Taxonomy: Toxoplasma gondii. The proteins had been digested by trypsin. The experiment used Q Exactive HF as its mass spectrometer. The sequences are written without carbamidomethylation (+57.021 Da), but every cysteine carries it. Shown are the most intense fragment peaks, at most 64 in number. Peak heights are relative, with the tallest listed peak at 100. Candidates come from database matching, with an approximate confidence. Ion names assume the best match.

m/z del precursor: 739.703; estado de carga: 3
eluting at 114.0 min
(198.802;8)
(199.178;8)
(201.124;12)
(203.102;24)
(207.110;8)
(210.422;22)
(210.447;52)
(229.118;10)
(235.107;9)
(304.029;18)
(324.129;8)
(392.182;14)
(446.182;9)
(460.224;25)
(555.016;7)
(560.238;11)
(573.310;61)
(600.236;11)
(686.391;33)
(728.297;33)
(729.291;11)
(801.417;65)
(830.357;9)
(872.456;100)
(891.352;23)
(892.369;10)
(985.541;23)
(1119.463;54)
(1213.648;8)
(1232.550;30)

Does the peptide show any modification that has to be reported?
No, nothing to report.

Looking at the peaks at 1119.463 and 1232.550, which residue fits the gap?
The spacing comes out at 113.087. That corresponds to leucine or isoleucine (L/I), residue mass 113.084.

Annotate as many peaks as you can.
460.224 [y4], 573.310 [y5 +I], 686.391 [y6 +I], 801.417 [y7 +D], 872.456 [y8 +A], 985.541 [y9 +I], 1213.648 [y11 +DL], 324.129 [b3 +GHE], 600.236 [b5 +EF], 728.297 [b6 +Q], 891.352 [b7 +Y], 446.182 [b7++], 1119.463 [b9 +LD], 560.238 [b9++], 1232.550 [b10 +L], 201.124 [int. LD-CO], 229.118 [int. LD], 392.182 [int. YLD]

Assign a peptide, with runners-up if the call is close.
{"GHEEFQYLDLIADIINNGR": "99%"}

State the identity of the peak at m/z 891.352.
You are looking at b7 at m/z 891.352, which corresponds to the first 7 residues (GHEEFQY), charge 1+.